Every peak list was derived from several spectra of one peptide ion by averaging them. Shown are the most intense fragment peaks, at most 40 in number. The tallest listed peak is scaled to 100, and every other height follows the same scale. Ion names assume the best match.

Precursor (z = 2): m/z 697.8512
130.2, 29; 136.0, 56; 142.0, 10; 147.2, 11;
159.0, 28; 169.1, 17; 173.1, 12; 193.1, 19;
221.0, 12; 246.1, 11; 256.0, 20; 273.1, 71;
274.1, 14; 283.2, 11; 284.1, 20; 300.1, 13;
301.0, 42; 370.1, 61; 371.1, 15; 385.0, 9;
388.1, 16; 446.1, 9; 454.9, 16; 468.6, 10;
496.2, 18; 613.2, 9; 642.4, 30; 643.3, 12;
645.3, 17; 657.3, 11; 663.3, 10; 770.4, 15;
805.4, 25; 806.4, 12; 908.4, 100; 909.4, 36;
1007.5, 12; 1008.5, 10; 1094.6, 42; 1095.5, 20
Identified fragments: 147.2: y1, 246.1: y2, 496.2: y4, 908.4: y8, 454.9: y8++, 1007.5: y9, 1094.6: y10, 301.0: b2, 388.1: b3, 283.2: b2-H2O, 284.1: b2-NH3, 370.1: b3-H2O, 273.1: a2, 136.0: imm Y, 159.0: imm W, 909.4: y8 13C, 1095.5: y10 13C
Likeliest peptide: NWSVPDSLSYVK
Confidence in the match: very strong, 99%
Alternatives: -
Monoisotopic mass: 1393.6878 Da
Backbone bonds with an ion: 6 of 11

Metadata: Sample source (organism): Zea mays. Fragmentation technique: HCD. MS2 resolution: low (0.5 m/z tolerance).